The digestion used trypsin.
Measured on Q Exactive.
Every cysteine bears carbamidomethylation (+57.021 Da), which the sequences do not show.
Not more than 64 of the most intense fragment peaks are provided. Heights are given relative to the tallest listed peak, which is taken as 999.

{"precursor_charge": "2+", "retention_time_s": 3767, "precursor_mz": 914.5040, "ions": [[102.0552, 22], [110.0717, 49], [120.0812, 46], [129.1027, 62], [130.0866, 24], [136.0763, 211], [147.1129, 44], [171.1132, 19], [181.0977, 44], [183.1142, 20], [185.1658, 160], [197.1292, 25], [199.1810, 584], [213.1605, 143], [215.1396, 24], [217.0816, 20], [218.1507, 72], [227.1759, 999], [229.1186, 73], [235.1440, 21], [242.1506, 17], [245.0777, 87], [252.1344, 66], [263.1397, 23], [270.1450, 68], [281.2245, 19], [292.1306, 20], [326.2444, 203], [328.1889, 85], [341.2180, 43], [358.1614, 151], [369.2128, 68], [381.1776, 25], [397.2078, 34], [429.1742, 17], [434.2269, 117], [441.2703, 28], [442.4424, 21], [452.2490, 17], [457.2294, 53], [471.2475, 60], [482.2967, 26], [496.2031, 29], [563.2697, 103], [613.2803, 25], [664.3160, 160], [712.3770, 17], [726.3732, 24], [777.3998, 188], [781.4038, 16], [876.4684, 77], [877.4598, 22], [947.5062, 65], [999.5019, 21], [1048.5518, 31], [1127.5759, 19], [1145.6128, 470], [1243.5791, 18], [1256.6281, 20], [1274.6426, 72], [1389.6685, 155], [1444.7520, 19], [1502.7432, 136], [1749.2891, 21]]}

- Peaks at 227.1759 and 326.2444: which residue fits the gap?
  Gap of 99.0685 observed, consistent with residue mass 99.0684 for valine (V).

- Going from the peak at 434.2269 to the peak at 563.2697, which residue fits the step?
  Gap of 129.0428 observed, consistent with residue mass 129.0426 for glutamate (E).

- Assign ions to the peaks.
  147.1129 y1 | 218.1507 y2 | 434.2269 y4 | 563.2697 y5 | 664.3160 y6 | 777.3998 y7 | 876.4684 y8 | 947.5062 y9 | 1048.5518 y10 | 1145.6128 y11 | 1274.6426 y12 | 1389.6685 y13 | 227.1759 b2 | 326.2444 b3 | 129.1027 y1-H2O | 130.0866 y1-NH3 | 1256.6281 y12-H2O | 199.1810 a2 | 171.1132 internal AV | 185.1658 internal LV-CO | 197.1292 internal LT-H2O | 213.1605 internal LV | 215.1396 internal LT | 217.0816 internal ES | 229.1186 internal LD | 245.0777 internal DE | 252.1344 internal PTA-H2O | 270.1450 internal PTA | 328.1889 internal VLD | 358.1614 internal LDE | 369.2128 internal PTAV | 441.2703 internal LVLD | 457.2294 internal VLDE | 482.2967 internal PTAVL | 102.0552 Imm-E

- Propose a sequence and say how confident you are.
  ILVLDEPTAVLTESEAK
Reliability: 99%
Also possible: none close

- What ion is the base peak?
  The peak at m/z 227.1759 comes from b2, that is, the first 2 residues (IL), charge 1+.

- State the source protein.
  ABC transporter, ATP-binding protein (FUT82_04210, A0A0B7GYK8, Treponema phagedenis), residues 181 to 197.

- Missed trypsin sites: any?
  Zero.